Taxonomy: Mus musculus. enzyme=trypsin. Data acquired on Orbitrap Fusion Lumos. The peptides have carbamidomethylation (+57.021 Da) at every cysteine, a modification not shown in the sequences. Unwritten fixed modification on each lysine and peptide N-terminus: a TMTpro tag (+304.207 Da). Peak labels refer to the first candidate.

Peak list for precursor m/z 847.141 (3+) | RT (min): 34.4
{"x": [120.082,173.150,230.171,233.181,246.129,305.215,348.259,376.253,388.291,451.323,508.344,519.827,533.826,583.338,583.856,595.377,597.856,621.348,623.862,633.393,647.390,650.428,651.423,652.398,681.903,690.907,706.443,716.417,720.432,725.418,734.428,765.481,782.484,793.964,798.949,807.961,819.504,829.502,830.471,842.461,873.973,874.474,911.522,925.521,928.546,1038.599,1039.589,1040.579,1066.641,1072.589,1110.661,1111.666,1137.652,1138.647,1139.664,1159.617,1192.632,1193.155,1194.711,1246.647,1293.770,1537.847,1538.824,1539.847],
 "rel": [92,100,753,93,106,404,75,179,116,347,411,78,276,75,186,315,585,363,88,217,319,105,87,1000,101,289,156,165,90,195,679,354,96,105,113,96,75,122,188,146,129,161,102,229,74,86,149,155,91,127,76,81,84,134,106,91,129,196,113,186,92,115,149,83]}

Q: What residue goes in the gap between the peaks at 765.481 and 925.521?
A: Peak-to-peak difference 160.040; matches cysteine (C) with carbamidomethylation, residue mass 160.031.

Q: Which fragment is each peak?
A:
451.323: y1 +K
508.344: y2 +G
595.377: y3 +S
652.398: y4 +G
765.481: y5 +L
925.521: y6 +C
1072.589: y7 +F
1159.617: y8 +S
1246.647: y9 +S
376.253: b1 +A
1066.641: b4 +KEE
533.826: b4(2+)
1194.711: b5 +Q
597.856: b5(2+)
1293.770: b6 +V
647.390: b6(2+)
690.907: b7(2+) +S
734.428: b8(2+) +S
807.961: b9(2+) +F
681.903: b7-H2O(2+)
725.418: b8-H2O(2+)
798.949: b9-H2O(2+)
348.259: a1
120.082: immonium F
305.215: cleaved tag

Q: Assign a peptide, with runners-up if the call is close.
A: AKEEQVSSFCLGSGK, 99%

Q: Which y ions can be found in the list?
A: y1, y2, y3, y4, y5, y6, y7, y8 and y9.

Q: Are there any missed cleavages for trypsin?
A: 1, after K2.

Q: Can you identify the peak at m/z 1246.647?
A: Ion y9 is the peak at m/z 1246.647: the last 9 residues (SSFCLGSGK), charge 1+.

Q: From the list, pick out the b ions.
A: b1, b4, b5, b6, b7, b8 and b9.